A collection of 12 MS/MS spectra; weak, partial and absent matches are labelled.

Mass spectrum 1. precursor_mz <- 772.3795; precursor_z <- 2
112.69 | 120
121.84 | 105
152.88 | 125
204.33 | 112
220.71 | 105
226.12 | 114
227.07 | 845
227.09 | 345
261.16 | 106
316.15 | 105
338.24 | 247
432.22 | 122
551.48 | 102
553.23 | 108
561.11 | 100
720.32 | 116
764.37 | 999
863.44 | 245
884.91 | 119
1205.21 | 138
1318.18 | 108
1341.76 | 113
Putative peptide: not identified

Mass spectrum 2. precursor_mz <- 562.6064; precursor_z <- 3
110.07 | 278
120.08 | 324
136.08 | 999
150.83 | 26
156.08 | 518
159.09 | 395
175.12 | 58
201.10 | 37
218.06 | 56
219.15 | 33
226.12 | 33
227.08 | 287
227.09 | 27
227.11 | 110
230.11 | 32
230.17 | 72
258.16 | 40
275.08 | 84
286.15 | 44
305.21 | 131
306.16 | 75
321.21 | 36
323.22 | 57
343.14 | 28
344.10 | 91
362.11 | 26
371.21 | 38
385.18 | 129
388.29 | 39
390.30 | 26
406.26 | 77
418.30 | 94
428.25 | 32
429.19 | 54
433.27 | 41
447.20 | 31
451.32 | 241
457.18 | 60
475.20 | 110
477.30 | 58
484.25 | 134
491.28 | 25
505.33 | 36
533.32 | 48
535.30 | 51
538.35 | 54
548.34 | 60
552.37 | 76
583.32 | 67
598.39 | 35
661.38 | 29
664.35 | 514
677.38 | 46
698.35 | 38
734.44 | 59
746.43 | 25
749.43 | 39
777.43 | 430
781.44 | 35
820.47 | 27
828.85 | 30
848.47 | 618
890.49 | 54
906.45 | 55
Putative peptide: no reliable match

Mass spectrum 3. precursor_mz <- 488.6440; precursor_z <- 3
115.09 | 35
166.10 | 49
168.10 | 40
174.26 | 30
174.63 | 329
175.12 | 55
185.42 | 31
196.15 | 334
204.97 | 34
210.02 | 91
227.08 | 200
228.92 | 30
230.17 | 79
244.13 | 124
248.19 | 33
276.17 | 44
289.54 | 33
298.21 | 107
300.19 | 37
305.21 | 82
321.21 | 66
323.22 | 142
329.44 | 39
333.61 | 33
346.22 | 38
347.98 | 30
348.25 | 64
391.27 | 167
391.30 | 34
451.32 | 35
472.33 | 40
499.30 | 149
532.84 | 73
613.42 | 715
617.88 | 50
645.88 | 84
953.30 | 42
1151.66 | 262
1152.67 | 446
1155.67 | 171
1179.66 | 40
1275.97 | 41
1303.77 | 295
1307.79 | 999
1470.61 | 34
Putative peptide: unassigned

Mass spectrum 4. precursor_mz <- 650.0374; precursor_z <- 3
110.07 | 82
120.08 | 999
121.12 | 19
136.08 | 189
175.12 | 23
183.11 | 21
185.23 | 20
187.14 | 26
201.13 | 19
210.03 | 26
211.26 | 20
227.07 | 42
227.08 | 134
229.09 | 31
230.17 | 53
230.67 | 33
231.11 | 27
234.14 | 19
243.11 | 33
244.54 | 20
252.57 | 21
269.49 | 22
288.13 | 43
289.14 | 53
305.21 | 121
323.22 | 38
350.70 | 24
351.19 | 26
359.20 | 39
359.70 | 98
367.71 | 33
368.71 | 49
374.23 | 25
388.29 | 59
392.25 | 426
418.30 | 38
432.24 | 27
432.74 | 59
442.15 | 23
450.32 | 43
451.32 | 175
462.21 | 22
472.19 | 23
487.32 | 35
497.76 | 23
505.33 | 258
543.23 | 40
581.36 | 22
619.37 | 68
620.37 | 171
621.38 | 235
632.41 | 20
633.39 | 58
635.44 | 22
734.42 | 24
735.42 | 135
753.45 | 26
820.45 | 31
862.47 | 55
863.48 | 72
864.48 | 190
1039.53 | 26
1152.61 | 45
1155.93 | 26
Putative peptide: unassigned

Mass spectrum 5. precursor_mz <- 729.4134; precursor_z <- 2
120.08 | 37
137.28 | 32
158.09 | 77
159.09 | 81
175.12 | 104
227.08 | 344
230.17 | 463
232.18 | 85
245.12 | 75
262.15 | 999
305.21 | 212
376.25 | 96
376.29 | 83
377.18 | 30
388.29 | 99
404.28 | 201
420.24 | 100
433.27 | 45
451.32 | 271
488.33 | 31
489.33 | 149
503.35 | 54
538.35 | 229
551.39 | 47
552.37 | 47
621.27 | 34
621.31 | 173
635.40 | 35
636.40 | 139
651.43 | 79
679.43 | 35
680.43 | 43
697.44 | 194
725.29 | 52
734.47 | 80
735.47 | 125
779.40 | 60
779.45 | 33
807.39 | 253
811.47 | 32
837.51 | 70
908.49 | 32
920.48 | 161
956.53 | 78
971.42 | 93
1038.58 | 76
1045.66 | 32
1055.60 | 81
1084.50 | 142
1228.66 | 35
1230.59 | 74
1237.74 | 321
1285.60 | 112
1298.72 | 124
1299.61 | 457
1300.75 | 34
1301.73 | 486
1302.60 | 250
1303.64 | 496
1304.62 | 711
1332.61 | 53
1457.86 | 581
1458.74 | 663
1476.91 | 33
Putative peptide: (+304.21)-DSNWISK(+304.21) (likely, 75%)
Identified fragments: {"451.32": "y1", "807.39": "b4", "538.35": "y2", "305.21": "tag ion", "621.31": "b3", "920.48": "b5", "420.24": "b1", "159.09": "imm. W", "651.43": "y3", "1038.58": "y6", "837.51": "y4", "779.40": "a4"}

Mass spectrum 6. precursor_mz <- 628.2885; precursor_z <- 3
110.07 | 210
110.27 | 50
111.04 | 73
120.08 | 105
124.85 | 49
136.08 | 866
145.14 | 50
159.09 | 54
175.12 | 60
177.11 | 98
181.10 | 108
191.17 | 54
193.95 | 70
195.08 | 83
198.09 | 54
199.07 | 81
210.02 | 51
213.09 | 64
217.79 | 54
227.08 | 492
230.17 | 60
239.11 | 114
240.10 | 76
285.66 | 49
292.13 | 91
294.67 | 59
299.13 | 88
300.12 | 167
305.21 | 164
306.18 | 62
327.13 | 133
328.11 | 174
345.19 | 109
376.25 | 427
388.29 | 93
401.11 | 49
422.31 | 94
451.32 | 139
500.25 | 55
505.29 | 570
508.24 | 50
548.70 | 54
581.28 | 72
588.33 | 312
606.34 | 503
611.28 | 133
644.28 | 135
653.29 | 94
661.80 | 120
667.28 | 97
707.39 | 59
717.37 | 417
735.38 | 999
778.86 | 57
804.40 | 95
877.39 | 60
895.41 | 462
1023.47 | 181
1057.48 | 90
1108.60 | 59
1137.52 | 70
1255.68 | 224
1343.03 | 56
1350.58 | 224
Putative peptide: none found

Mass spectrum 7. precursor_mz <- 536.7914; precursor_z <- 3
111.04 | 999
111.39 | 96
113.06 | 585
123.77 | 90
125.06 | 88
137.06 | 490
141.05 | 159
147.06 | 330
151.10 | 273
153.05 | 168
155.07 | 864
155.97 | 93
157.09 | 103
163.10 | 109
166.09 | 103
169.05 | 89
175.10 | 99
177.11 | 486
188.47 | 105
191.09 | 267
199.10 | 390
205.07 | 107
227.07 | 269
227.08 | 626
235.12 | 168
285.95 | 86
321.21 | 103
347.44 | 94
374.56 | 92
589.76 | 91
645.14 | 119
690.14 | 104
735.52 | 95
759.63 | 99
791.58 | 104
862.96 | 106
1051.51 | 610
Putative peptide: unassigned

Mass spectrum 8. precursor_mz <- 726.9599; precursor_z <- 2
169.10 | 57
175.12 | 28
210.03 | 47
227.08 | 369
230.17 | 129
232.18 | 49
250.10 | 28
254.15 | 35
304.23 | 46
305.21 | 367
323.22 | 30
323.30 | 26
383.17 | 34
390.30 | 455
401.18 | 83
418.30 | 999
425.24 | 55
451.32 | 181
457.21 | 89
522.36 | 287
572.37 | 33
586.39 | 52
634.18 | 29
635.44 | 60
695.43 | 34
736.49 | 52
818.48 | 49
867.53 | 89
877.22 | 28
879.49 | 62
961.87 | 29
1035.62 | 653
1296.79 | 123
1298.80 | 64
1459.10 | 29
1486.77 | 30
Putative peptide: (+304.21)-IPAMTIAK(+304.21) (very likely, 90%)
Mods: a TMTpro tag on the N-terminus and a TMTpro tag on K8
Stretches of unproven order: P2-A3
Identified fragments: {"418.30": "b1", "1035.62": "y7", "390.30": "a1", "305.21": "tag ion", "522.36": "y2", "451.32": "y1", "867.53": "y5", "401.18": "int(PAMT)", "635.44": "y3", "169.10": "int(PA)", "736.49": "y4", "586.39": "b3", "818.48": "b5"}

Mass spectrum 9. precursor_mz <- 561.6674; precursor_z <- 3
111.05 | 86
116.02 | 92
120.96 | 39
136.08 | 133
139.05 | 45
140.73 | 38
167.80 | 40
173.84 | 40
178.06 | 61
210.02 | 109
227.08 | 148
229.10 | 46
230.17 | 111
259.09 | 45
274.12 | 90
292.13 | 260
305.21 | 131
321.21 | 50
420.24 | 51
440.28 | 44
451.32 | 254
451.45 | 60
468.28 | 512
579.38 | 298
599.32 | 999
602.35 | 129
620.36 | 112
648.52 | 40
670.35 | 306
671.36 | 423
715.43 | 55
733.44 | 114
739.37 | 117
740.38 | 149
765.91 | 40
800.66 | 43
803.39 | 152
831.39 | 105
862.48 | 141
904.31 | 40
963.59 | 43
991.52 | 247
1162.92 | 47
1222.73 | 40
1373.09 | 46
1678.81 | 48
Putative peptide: (+304.21)-DLSLEEIQK(+304.21) (very likely, 95%)
Mods: a TMTpro tag on the N-terminus and a TMTpro tag on K9
Stretches of unproven order: L2-S3
Identified fragments: {"579.38": "y2", "451.32": "y1", "991.52": "b6", "862.48": "b5", "305.21": "tag ion", "602.35": "b3-H2O", "733.44": "b4", "620.36": "b3", "715.43": "b4-H2O", "420.24": "b1"}

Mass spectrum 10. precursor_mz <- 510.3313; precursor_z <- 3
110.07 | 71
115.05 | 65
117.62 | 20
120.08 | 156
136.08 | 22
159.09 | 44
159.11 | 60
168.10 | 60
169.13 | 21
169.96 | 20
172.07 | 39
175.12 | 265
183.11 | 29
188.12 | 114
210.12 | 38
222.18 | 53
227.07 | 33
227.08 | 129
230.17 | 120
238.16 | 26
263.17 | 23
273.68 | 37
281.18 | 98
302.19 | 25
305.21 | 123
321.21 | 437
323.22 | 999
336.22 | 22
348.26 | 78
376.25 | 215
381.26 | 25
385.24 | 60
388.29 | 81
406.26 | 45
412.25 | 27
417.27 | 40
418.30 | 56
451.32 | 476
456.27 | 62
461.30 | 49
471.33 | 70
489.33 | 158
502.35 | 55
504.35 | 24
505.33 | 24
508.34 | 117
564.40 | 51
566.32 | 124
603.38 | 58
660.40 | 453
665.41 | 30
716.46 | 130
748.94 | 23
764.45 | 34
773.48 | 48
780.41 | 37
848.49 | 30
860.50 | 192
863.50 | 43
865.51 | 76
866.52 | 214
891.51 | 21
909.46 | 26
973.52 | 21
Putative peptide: unassigned

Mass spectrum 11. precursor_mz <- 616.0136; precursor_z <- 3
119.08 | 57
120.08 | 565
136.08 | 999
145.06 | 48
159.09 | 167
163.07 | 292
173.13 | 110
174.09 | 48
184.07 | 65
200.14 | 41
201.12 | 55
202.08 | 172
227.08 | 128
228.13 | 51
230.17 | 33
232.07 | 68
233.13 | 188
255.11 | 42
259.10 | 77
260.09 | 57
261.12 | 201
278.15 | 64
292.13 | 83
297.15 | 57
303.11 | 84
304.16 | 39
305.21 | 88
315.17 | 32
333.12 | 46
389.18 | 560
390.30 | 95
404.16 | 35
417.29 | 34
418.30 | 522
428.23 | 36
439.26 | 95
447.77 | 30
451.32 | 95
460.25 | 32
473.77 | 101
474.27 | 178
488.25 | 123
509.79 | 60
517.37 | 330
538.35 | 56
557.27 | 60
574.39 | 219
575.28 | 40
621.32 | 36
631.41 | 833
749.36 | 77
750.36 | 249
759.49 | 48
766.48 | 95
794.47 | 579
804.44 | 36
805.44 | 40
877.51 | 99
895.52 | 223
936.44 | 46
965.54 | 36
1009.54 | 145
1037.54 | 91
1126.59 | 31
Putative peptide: unidentified

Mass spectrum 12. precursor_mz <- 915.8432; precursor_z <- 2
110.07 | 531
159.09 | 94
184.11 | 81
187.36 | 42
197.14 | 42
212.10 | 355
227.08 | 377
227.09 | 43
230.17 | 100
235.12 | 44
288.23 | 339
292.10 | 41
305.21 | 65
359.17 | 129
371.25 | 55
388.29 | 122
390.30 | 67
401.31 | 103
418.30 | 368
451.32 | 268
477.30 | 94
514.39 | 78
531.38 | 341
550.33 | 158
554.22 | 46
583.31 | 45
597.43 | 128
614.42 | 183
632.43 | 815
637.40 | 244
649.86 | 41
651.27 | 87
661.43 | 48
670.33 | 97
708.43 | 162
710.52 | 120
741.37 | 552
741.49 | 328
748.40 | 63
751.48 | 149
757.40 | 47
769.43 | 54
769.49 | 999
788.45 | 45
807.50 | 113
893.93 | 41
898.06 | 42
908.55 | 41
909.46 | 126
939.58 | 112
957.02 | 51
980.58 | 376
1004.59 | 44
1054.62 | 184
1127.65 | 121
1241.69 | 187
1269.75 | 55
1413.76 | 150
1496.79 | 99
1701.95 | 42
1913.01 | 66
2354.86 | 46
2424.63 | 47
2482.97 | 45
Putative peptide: not identified

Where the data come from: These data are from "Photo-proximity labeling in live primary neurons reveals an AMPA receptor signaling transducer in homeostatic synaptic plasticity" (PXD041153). The biological material was derived from Rattus norvegicus. Photo-proximity labeling with antibody-conjugated flavin photocatalysts was used in live primary rat neurons to biotinylate and recover proteins near the GluA1 subunit of AMPA receptors. Enriched proteins were quantified by TMT multiplexed proteomics to find interactors, leading to a calcium sensor involved in homeostatic plasticity. Protease used: trypsin. The instrument used was Orbitrap Exploris 480. Fragment m/z values are singly charged equivalents where a charge could be assigned, and as recorded otherwise.